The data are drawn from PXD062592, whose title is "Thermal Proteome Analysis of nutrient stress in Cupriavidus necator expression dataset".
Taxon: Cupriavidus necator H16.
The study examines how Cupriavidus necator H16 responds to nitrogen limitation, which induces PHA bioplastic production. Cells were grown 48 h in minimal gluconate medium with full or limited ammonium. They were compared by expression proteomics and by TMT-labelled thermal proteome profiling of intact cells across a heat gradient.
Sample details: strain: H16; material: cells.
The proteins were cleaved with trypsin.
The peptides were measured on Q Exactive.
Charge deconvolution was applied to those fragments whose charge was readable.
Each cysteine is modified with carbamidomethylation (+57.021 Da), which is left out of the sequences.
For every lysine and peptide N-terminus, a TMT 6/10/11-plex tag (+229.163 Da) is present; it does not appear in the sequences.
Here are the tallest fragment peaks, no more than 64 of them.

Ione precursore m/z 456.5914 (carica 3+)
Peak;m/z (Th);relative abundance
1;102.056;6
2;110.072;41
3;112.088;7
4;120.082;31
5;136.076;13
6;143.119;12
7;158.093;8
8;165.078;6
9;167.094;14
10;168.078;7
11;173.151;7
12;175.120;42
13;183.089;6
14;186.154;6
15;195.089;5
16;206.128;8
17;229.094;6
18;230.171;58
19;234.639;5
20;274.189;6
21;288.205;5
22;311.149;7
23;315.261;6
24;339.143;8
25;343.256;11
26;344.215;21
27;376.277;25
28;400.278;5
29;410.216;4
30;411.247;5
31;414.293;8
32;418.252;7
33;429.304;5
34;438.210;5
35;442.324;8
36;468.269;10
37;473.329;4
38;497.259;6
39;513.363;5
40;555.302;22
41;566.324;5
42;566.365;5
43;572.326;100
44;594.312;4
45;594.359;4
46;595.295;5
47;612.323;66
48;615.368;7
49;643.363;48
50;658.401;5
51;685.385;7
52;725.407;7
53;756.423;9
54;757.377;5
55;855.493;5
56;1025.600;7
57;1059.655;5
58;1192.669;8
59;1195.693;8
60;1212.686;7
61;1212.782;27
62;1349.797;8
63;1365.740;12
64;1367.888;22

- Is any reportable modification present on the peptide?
  No, there is none to report.

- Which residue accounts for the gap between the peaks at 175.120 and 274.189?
  Between the peaks lies a gap of 99.069, matching valine (V), for which the residue mass is 99.068.

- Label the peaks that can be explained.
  {"H immonium": 110.072, "R-17 immonium": 112.088, "y1-17": 158.093, "internal-GH-28": 167.094, "y1": 175.120, "internal-GH": 195.089, "y3^2": 206.128, "intact tag": 230.171, "y4^2": 234.639, "y2": 274.189, "internal-GSGH": 339.143, "b1": 344.215, "y3": 411.247, "a2": 429.304, "y4": 468.269, "y5": 555.302, "b3": 572.326, "y6-18": 594.312, "y6-17": 595.295, "y6": 612.323, "a4": 615.368, "b4": 643.363, "y7": 725.407}

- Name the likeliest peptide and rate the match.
  NLDALGSGHVR
Certainty: 0.99

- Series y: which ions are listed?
  y1, y2, y3, y4, y5, y6 and y7.

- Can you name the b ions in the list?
  b1, b3 and b4.

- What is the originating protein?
  Isovaleryl-CoA dehydrogenase, mitochondrial (ivd1, Q0KFA2), residues 311 to 321 (not unique: other genes encoding it, 1).